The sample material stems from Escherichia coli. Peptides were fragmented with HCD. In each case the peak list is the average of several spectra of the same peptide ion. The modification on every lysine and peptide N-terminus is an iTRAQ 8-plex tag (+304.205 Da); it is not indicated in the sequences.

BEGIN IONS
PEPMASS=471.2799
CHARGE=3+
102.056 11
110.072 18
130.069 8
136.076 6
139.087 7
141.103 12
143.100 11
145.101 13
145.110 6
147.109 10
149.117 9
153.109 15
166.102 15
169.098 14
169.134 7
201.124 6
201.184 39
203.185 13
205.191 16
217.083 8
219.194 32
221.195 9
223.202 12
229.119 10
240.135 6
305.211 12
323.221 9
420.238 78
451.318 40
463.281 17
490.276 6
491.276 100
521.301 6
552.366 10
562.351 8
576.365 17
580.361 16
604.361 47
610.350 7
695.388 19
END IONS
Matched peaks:
451.318,y1 +K
580.361,y2 +E
695.388,y3 +D
420.238,b1 +D
491.276,b2 +A
604.361,b3 +I
562.351,y2-H2O
463.281,a2
576.365,a3
201.124,int. LD-CO
229.119,int. LD
102.056,Imm-E
305.211,intact tag
Likeliest peptide: DAILDEK
Conf.: 99%
Alternative assignments: none found
PTMs: only the fixed ones; Molecular formula: C48[13C]14H106N14[15N]2O20; Calculated mass: 1410.8180 Da; Explained intensity: 54%; Protein match: Mannitol-1-phosphate 5-dehydrogenase (mtlD, P09424); Taxon: Escherichia coli; Stretches of unproven order: none